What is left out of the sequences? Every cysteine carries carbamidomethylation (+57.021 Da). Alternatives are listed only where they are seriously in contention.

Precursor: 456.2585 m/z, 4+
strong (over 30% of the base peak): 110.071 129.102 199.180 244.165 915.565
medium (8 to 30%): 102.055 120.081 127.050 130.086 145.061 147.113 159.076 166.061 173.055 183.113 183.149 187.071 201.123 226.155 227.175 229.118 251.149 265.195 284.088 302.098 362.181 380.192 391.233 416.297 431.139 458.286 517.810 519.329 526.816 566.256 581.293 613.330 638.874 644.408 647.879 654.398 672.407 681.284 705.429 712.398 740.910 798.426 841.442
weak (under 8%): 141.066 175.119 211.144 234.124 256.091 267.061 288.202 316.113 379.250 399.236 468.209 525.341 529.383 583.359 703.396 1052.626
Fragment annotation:
- 199.18: a2
- 244.17: y2
- 915.57: y8
- 110.07: imm H
- 129.10: y1-H2O
- 102.06: imm E
- 526.82: y9^2
- 173.06: int. DG
- 145.06: int. DG-CO
- 458.29: y8^2
- 740.91: y13^2
- 647.88: y11^2
- 227.18: b2
- 251.15: int. IH
- 391.23: y3
- 201.12: int. LS
- 147.11: y1
- 798.43: y14^2
- 226.16: y2-H2O
- 380.19: int. EIH
- 672.41: int. PLSVKF
- 187.07: int. GE
- 638.87: y11-H2O^2
- 120.08: imm F
- 229.12: int. LD
- 517.81: y9-H2O^2
- 705.43: y6
- 302.10: int. DGE
- 183.11: int. LS-H2O
- 431.14: int. DGEE
- 159.08: int. GE-CO
- 183.15: int. PL-CO
- 712.40: y12^2
- 362.18: int. EIH-H2O
- 284.09: int. DGE-H2O
- 519.33: y4
- 130.09: y1-NH3
- 1052.63: y9
- 316.11: int. GEE
- 525.34: int. PLSVK
- 211.14: int. PL
- 703.40: y12-H2O^2
- 583.36: y10^2
Candidate peptides:
  LLDGEEIHPLSVKFPK (prob. 99%)
Mods: none | Elemental formula: C85H136N20O24 | Bond coverage: 12 of 15 | Precursor neutral mass: 1821.005 Da | Residues whose order the peaks leave open: P9-L10, S11-V12

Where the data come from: Sampled organism(s): Homo sapiens. Conditions of this sample: material: ejaculated spermatozoa. Protease for the digest: trypsin. Fragmentation: HCD.